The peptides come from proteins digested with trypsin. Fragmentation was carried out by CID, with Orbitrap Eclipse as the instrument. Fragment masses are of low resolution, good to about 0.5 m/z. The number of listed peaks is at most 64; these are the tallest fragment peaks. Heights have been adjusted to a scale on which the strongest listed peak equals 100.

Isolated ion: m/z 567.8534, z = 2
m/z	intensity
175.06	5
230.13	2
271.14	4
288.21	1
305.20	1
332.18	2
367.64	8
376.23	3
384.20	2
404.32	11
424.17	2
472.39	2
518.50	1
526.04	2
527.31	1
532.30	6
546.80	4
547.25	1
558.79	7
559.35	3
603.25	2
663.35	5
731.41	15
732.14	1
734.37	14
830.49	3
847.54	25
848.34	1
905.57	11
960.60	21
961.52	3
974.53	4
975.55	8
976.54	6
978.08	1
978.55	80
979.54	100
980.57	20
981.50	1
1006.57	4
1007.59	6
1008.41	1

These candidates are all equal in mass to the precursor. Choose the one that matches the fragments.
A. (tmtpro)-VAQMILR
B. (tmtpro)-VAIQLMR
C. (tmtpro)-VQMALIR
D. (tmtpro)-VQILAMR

C, (tmtpro)-VQMALIR. b and y ion matches: 9 for A, 5 for B, 11 for C and 6 for D.

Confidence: 99%
Fragment annotation: 175.06 = y1, 288.21 = y2, 603.25 = y5, 731.41 = y6, 404.32 = b1, 532.30 = b2, 663.35 = b3, 734.37 = b4, 847.54 = b5, 960.60 = b6, 271.14 = y2-NH3, 384.20 = y3-NH3, 830.49 = b5-NH3, 376.23 = a1, 558.79 = p-H2O++, 961.52 = b6 M+1